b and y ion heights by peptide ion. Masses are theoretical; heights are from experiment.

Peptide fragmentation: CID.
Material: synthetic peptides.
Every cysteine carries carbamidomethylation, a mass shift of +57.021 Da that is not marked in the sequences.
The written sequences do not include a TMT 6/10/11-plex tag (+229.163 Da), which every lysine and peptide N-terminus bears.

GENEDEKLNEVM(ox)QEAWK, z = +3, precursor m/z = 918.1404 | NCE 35
x=376.276 y=50 "y1"
x=562.355 y=38 "y2"
x=630.827 y=25 "b7++"
x=633.392 y=38 "y3"
x=687.369 y=25 "b8++"
x=744.391 y=50 "b9++"
x=762.435 y=25 "y4"
x=774.347 y=75 "b5"
x=808.912 y=100 "b10++"
x=858.446 y=62 "b11++"
x=890.493 y=62 "y5"
x=903.389 y=25 "b6"
x=931.964 y=12 "b12++"
x=990.037 y=62 "y12++"
x=995.993 y=25 "b13++"
x=1037.529 y=12 "y6"
x=1060.515 y=38 "b14++"
x=1096.033 y=12 "b15++"
x=1136.597 y=25 "y7"
x=1189.073 y=12 "b16++"
x=1265.640 y=38 "y8"

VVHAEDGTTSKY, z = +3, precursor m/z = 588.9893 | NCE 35
x=283.187 y=29 "b3++"
x=318.705 y=48 "b4++"
x=329.239 y=5 "b1"
x=383.226 y=67 "b5++"
x=428.307 y=24 "b2"
x=440.740 y=86 "b6++"
x=469.251 y=67 "b7++"
x=519.775 y=62 "b8++"
x=539.339 y=76 "y2"
x=565.366 y=52 "b3"
x=570.298 y=57 "b9++"
x=613.814 y=10 "b10++"
x=626.371 y=100 "y3"
x=636.403 y=14 "b4"
x=669.330 y=5 "y10++"
x=727.419 y=95 "y4"
x=765.446 y=10 "b5"
x=792.443 y=10 "b11++"
x=828.466 y=19 "y5"
x=880.473 y=10 "b6"
x=885.488 y=33 "y6"
x=1000.515 y=19 "y7"

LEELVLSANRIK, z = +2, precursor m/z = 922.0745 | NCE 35
x=343.254 y=11 "b1"
x=376.276 y=32 "y1"
x=459.290 y=2 "y6++"
x=472.297 y=31 "b2"
x=489.360 y=13 "y2"
x=515.832 y=2 "y7++"
x=601.339 y=60 "b3"
x=621.908 y=21 "y9++"
x=645.461 y=10 "y3"
x=677.898 y=11 "b10++"
x=686.430 y=22 "y10++"
x=714.424 y=62 "b4"
x=734.440 y=13 "b11++"
x=750.951 y=3 "y11++"
x=759.504 y=12 "y4"
x=813.492 y=100 "b5"
x=830.541 y=23 "y5"
x=917.573 y=11 "y6"
x=926.576 y=14 "b6"
x=1013.608 y=27 "b7"
x=1030.657 y=73 "y7"
x=1084.645 y=1 "b8"
x=1129.725 y=46 "y8"
x=1198.688 y=5 "b9"
x=1242.810 y=40 "y9"
x=1354.789 y=17 "b10"
x=1371.852 y=28 "y10"
x=1467.873 y=30 "b11"
x=1500.895 y=36 "y11"

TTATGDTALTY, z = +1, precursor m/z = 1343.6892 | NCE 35
x=432.266 y=4 "b2"
x=503.303 y=8 "b3"
x=604.350 y=11 "b4"
x=661.372 y=6 "b5"
x=776.399 y=100 "b6"
x=877.446 y=33 "b7"
x=912.431 y=1 "y9"
x=948.484 y=73 "b8"
x=1061.568 y=97 "b9"
x=1162.615 y=59 "b10"

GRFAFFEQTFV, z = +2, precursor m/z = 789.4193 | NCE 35
x=265.155 y=3 "y2"
x=404.737 y=2 "b5++"
x=443.293 y=3 "b2"
x=478.271 y=5 "b6++"
x=494.261 y=1 "y4"
x=542.792 y=44 "b7++"
x=590.361 y=2 "b3"
x=606.822 y=56 "b8++"
x=657.346 y=100 "b9++"
x=661.398 y=6 "b4"
x=730.880 y=68 "b10++"
x=770.372 y=2 "y6"
x=808.467 y=9 "b5"
x=955.535 y=10 "b6"
x=1084.578 y=18 "b7"
x=1212.636 y=14 "b8"
x=1313.684 y=8 "b9"